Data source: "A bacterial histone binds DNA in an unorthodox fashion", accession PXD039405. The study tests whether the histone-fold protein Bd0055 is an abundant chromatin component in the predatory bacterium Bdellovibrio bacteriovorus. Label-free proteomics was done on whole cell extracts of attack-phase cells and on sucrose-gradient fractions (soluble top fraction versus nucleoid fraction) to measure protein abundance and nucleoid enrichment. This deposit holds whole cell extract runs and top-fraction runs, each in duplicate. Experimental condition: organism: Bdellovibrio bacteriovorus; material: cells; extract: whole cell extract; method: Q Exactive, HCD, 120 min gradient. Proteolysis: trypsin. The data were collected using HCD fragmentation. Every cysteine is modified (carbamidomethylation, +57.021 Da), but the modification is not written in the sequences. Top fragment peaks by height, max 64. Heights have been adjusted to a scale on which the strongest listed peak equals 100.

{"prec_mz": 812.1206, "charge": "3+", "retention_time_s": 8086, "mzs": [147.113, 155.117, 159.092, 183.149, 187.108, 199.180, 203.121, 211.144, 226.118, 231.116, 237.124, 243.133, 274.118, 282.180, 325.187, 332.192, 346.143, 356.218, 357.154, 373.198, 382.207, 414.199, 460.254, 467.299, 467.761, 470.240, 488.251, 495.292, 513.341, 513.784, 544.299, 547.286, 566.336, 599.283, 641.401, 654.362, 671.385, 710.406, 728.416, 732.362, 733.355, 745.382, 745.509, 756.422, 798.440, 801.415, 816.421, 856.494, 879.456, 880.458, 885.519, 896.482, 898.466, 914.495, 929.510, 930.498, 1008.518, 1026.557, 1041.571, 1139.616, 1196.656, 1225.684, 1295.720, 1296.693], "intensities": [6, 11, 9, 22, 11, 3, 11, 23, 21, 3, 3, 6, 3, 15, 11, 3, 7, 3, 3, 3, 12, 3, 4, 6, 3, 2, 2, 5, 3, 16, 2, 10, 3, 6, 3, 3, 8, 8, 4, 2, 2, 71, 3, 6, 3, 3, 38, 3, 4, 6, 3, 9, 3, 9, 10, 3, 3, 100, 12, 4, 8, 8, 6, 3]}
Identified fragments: 147.113 y1 | 332.192 y3 | 460.254 y4 | 547.286 y5 | 745.382 y7 | 373.198 y7^2 | 816.421 y8 | 929.510 y9 | 1026.557 y10 | 513.784 y10^2 | 1196.656 y12 | 274.118 b2 | 488.251 b4 | 914.495 b8 | 1139.616 b10 | 1295.720 b12 | 357.154 b3-H2O | 470.240 b4-H2O | 896.482 b8-H2O | 183.149 internal IP-CO | 211.144 internal IP | 226.118 internal PQ | 243.133 internal LE | 282.180 internal LAP | 325.187 internal PQV | 356.218 internal ILE | 382.207 internal PQVG | 414.199 internal PTSQ | 495.292 internal PQVGI | 599.283 internal PTSQGQ | 159.092 immonium W
First choice: WSTILELAPQVGIPLAPTSQGQK
Reliability: fairly confident
Mods: none
Calculated monoisotopic mass: 2433.3268 Da
Backbone bonds with an ion: 14 of 22
Species: Bdellovibrio bacteriovorus
Measured neutral mass: 2433.340 Da